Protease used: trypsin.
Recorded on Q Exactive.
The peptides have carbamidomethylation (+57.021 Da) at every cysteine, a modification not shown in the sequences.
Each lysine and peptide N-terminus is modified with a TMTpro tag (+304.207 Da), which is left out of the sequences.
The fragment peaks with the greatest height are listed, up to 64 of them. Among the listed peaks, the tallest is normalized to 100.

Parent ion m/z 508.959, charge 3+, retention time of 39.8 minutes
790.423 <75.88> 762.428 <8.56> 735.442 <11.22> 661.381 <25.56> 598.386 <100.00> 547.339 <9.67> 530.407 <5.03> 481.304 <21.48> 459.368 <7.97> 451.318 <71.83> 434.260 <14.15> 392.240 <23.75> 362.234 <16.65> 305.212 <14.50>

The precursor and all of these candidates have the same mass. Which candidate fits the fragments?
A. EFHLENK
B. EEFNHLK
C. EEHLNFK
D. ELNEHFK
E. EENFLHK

Answer: D
Series b and y, matched ions: 2 for A, 2 for B, 3 for C, 7 for D and 2 for E.

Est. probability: 99%
What each peak is: y1 (451.318), y2 (598.386), y3 (735.442), b1 (434.260), b2 (547.339), b3 (661.381), b4 (790.423), a4 (762.428), intact tag (305.212)